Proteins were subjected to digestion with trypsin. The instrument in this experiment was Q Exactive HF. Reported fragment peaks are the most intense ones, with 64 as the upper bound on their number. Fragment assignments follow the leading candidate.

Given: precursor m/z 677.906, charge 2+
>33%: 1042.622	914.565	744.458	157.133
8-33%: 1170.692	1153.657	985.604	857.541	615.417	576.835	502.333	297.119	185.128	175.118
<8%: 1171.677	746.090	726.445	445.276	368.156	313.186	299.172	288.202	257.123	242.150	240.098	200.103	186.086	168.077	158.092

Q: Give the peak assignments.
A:
175.118 → y1 +R
288.202 → y2 +I
502.333 → y4 +TL
615.417 → y5 +I
744.458 → y6 +E
857.541 → y7 +L
914.565 → y8 +G
985.604 → y9 +A
1042.622 → y10 +G
185.128 → b2 +AL
313.186 → b3 +Q
158.092 → y1-NH3
726.445 → y6-H2O
1153.657 → y11-NH3
576.835 → y11-H2O(2+)
157.133 → a2
186.086 → internal QG
242.150 → internal LQ
257.123 → internal QGA
299.172 → internal LQG

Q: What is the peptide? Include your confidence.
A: ALQGAGLEITLIR
Estimated confidence: confident
Other contenders: none found